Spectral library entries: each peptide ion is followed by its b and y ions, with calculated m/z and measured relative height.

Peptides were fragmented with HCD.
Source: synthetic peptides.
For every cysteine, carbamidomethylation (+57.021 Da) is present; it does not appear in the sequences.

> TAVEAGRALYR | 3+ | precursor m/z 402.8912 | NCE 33
173.09[25] "b2"
175.12[21] "y1"
272.16[1] "b3"
338.18[4] "y2"
339.71[1] "y5++"
368.22[4] "y6++"
403.74[39] "y7++"
451.27[4] "y3"
468.26[52] "y8++"
517.79[100] "y9++"
522.30[11] "y4"
553.31[44] "y10++"
735.43[1] "y6"
806.46[1] "y7"
935.51[1] "y8"

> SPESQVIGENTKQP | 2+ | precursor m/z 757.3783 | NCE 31
116.07[39] "y1"
185.09[37] "b2"
244.13[19] "y2"
314.13[55] "b3"
372.22[11] "y3"
401.17[25] "b4"
529.23[54] "b5"
557.30[1] "y10++"
587.31[9] "y5"
600.81[3] "y11++"
628.29[100] "b6"
635.82[3] "b12++"
699.85[50] "b13++"
713.86[5] "y13++"
716.36[4] "y6"
741.38[58] "b7"
773.38[36] "y7"
798.40[8] "b8"
886.46[32] "y8"
927.44[20] "b9"
985.53[15] "y9"
1041.48[10] "b10"
1113.59[6] "y10"
1142.53[18] "b11"
1200.62[14] "y11"
1270.63[23] "b12"
1329.66[4] "y12"
1398.69[14] "b13"

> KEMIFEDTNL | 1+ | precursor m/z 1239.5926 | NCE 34
246.14[13] "y2"
258.14[57] "b2"
347.19[9] "y3"
389.19[72] "b3"
502.27[100] "b4"
649.34[62] "b5"
738.33[10] "y6"
778.38[60] "b6"
893.41[77] "b7"
994.46[28] "b8"
1108.50[27] "b9"

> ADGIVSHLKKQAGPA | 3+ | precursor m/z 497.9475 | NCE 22
187.07[21] "b2"
187.11[16] "y2"
244.09[6] "b3"
357.18[6] "b4"
456.25[1] "b5"
475.28[1] "y9++"
518.80[14] "y10++"
568.33[75] "y11++"
624.87[11] "y12++"
653.39[100] "y13++"
710.90[30] "y14++"

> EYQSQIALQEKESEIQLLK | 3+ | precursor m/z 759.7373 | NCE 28
147.11[10] "y1"
260.20[14] "y2"
293.11[8] "b2"
373.28[6] "y3"
421.17[9] "b3"
501.34[6] "y4"
544.32[3] "y9++"
608.84[7] "y10++"
614.42[6] "y5"
672.87[13] "y11++"
729.41[29] "y12++"
764.93[90] "y13++"
821.47[60] "y14++"
830.50[11] "y7"
885.50[25] "y15++"
929.02[100] "y16++"
959.54[12] "y8"
993.05[26] "y17++"
1074.58[4] "y18++"
1087.64[6] "y9"
1216.68[8] "y10"
1344.74[3] "y11"

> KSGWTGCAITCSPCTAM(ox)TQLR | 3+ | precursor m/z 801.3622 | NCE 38
175.12[59] "y1"
216.13[9] "b2"
288.20[17] "y2"
416.26[22] "y3"
424.69[6] "b8++"
459.24[15] "b4"
517.31[41] "y4"
531.76[13] "b10++"
547.26[38] "y9++"
560.28[8] "b5"
590.78[6] "y10++"
617.30[9] "b6"
664.34[22] "y5"
735.38[31] "y6"
777.33[28] "b7"
836.43[45] "y7"
848.37[100] "b8"
961.46[46] "b9"
996.46[24] "y8"
1062.50[14] "b10"
1093.51[59] "y9"
1180.54[10] "y10"

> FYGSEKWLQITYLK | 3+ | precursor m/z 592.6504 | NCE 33
147.11[33] "y1"
260.20[34] "y2"
311.14[24] "b2"
368.16[5] "b3"
423.26[25] "y3"
524.31[41] "y4"
596.86[20] "y9++"
637.39[26] "y5"
661.38[6] "y10++"
704.90[9] "y11++"
712.33[6] "b6"
733.41[100] "y12++"
765.45[32] "y6"
814.94[39] "y13++"
878.53[47] "y7"
898.41[6] "b7"
1011.49[2] "b8"
1064.61[58] "y8"
1139.55[2] "b9"
1192.71[8] "y9"
1321.75[2] "y10"

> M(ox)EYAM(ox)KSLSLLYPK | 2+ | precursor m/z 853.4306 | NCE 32
147.11[14] "y1"
244.17[100] "y2"
277.09[15] "b2"
407.23[24] "y3"
440.15[14] "b3"
511.19[7] "b4"
658.22[5] "b5"
715.39[4] "y12++"
720.43[4] "y6"
920.55[14] "y8"
1048.64[6] "y9"
1186.55[3] "b10"
1462.70[4] "b12"

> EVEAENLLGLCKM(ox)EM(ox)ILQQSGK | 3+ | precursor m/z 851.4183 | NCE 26
147.11[14] "y1"
204.13[11] "y2"
229.12[18] "b2"
291.17[20] "y3"
547.28[14] "y5"
660.37[13] "y6"
742.85[42] "y12++"
827.90[100] "y14++"
884.44[86] "y15++"
940.99[26] "y16++"
998.01[50] "y17++"
1062.53[37] "y18++"
1098.05[36] "y19++"
1162.57[68] "y20++"

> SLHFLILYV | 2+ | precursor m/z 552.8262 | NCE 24
118.09[27] "y1"
281.15[83] "y2"
412.76[10] "b7++"
494.29[13] "b8++"
598.33[13] "b5"
711.42[60] "b6"
824.50[100] "b7"
987.57[35] "b8"

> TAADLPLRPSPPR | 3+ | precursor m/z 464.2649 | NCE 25
173.09[18] "b2"
175.12[1] "y1"
244.13[2] "b3"
277.16[1] "y5++"
355.21[1] "y6++"
359.16[2] "b4"
369.22[1] "y3"
411.75[1] "y7++"
419.74[1] "b8++"
460.28[19] "y8++"
472.24[1] "b5"
516.82[26] "y9++"
553.31[1] "y5"
569.29[1] "b6"
574.33[23] "y10++"
609.85[100] "y11++"
645.37[17] "y12++"

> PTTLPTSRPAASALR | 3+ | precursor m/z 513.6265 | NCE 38
175.12[25] "y1"
199.11[18] "b2"
288.20[1] "y2"
300.16[10] "b3"
343.20[1] "y7++"
359.24[1] "y3"
413.24[1] "b4"
421.25[1] "y8++"
446.27[1] "y4"
464.77[3] "y9++"
515.29[5] "y10++"
517.31[1] "y5"
563.82[100] "y11++"
588.35[1] "y6"
611.34[1] "b6"
620.36[22] "y12++"
670.89[61] "y13++"
685.40[22] "y7"
721.41[56] "y14++"
1126.63[1] "y11"
1239.72[1] "y12"

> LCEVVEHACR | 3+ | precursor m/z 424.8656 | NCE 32
175.12[20] "y1"
272.13[39] "y4++"
274.12[13] "b2"
335.15[15] "y2"
336.65[13] "y5++"
386.18[32] "y6++"
403.16[5] "b3"
406.19[56] "y3"
435.72[23] "y7++"
500.24[13] "y8++"
502.23[2] "b4"
543.25[85] "y4"
580.25[25] "y9++"
672.29[100] "y5"
771.36[99] "y6"
870.43[47] "y7"
999.47[6] "y8"